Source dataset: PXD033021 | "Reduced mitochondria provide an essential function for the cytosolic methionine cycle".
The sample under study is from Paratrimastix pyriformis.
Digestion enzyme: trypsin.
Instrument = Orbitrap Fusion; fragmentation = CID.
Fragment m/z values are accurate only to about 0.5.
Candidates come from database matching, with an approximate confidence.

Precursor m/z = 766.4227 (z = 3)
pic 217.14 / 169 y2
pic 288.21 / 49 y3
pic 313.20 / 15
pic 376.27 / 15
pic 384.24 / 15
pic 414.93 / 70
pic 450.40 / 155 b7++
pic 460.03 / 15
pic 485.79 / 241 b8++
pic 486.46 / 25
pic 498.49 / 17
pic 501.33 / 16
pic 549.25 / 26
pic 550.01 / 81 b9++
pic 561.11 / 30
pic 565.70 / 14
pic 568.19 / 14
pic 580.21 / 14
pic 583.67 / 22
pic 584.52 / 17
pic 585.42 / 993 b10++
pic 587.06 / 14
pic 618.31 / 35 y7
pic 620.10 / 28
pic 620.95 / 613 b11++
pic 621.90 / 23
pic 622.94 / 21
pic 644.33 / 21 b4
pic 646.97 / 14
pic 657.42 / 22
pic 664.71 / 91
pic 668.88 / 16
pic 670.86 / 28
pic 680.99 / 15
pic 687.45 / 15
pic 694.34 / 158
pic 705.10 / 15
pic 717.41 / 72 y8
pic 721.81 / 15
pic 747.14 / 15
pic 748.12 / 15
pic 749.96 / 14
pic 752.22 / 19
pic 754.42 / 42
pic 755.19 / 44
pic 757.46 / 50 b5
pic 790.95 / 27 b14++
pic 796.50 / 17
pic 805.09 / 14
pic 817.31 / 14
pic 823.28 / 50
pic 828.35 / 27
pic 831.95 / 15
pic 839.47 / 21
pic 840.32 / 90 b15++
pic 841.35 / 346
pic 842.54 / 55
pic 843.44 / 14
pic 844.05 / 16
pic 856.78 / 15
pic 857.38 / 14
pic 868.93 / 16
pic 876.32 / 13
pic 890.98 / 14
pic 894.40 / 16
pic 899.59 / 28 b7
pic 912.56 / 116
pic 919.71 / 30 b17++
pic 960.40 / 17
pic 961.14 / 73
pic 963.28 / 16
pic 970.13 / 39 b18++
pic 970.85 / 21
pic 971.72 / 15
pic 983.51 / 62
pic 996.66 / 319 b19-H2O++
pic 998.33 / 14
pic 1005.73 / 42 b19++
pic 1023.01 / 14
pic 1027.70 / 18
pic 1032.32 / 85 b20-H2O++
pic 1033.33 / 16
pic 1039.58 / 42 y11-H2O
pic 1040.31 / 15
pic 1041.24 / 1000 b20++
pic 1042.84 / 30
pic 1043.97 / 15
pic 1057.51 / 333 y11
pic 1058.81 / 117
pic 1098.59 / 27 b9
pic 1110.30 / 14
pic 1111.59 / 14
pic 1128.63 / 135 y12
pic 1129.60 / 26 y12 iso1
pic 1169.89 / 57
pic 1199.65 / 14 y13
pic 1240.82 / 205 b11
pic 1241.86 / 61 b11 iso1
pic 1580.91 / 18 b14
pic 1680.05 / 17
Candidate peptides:
1) [TMT6plex]-FAPVIAAAQAAPGWVGTTAAPT [0.90]
Modified residues: a TMT 6/10/11-plex tag on the N-terminus; Elemental formula: C104[13C]4H166N25[15N]O29; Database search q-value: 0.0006; Protein: Hydroxylamine reductase (PAPYR_324, A0ABQ8UZS3); Species: Paratrimastix pyriformis; Observed mass: 2296.246 Da; Specificity: one end was not made by the enzyme; Order not fixed by the main ion series: F1-V4, P12-W14, G16-T17, P21-T22